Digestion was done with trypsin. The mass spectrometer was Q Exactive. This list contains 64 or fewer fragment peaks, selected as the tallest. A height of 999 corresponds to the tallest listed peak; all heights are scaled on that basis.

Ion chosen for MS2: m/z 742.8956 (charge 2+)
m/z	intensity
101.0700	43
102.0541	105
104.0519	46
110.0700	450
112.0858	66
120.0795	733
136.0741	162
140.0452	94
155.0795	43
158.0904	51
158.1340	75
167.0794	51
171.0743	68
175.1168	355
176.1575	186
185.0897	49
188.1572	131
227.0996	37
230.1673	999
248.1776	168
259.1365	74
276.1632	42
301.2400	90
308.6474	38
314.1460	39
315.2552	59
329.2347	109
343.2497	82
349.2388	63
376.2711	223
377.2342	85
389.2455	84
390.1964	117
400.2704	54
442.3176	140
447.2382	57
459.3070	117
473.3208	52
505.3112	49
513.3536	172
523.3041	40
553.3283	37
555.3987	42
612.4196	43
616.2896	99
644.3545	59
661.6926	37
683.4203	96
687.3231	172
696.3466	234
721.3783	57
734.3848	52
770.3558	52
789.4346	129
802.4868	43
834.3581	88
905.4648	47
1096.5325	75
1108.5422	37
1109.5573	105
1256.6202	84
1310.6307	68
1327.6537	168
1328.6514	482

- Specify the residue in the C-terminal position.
  R, arginine.

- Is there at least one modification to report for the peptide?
  Yes. To be listed: a TMT 6/10/11-plex tag on the N-terminus.

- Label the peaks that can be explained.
    102.0541 Imm-E
  112.0858 Imm-R-17
  120.0795 Imm-F
  158.0904 y1-17
  175.1168 y1
  230.1673 intact tag
  259.1365 y2-17
  276.1632 y2
  349.2388 a1
  377.2342 b1
  389.2455 y3
  553.3283 a3
  696.3466 b4
  734.3848 precursor-17^2+
  789.4346 y7
  1096.5325 b8
  1108.5422 y10

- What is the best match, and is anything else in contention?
  (tmt)-FGFDITGEITR
Confidence: 99%

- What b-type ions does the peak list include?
  b1, b4 and b8.